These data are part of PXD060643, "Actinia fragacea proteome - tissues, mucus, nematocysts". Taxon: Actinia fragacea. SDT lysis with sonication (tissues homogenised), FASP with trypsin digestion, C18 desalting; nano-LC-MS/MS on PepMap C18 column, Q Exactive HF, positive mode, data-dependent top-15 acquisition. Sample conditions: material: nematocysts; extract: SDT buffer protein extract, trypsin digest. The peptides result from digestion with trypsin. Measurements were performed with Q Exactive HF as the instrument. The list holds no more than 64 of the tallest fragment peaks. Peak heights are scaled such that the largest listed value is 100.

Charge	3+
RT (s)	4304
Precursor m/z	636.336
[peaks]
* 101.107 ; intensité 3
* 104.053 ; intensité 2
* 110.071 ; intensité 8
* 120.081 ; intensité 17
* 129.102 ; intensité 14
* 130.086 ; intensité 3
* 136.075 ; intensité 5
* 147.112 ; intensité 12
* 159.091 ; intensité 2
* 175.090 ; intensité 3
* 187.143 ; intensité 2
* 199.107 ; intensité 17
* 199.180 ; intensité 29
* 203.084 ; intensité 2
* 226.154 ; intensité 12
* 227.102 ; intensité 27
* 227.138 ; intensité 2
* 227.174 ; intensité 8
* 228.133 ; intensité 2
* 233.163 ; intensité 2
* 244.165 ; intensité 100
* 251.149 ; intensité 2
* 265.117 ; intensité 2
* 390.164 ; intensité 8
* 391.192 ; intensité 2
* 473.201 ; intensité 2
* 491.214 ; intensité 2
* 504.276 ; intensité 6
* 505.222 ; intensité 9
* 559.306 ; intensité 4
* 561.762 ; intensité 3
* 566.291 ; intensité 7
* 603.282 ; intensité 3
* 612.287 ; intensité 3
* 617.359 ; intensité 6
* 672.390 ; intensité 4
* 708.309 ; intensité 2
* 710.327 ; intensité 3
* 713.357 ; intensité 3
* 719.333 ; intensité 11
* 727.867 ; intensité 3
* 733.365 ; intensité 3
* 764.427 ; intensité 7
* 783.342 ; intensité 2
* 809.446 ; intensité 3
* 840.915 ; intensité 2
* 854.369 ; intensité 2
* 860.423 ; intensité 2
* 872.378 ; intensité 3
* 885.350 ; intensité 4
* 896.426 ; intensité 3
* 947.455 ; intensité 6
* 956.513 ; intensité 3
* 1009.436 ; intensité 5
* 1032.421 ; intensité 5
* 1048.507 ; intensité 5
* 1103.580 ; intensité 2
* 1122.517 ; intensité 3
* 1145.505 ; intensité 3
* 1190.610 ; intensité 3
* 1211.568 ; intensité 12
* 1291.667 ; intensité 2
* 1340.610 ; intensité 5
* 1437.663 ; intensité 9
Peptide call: LLPEYTSFFHITVDPK 0.99
Molecular formula: C92H135N19O25; Explained intensity: 66%; Cleavages seen: 11 of 15; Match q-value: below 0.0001; Measured neutral mass: 1905.986 Da
Peak assignments: 101.11 Imm-K, 110.07 Imm-H, 120.08 Imm-F, 129.10 y1-H2O, 130.09 y1-NH3, 136.08 Imm-Y, 147.11 y1, 199.11 int PE-CO, 199.18 a2, 226.15 y2-H2O, 227.10 int PE, 227.14 y2-NH3, 227.17 b2, 244.17 y2, 251.15 int HI, 265.12 int YT, 390.16 int PEY, 491.21 int PEYT, 559.31 y5, 672.39 y6, 727.87 y12^2, 809.45 y7, 840.92 y14^2, 956.51 y8, 1103.58 y9, 1190.61 y10, 1291.67 y11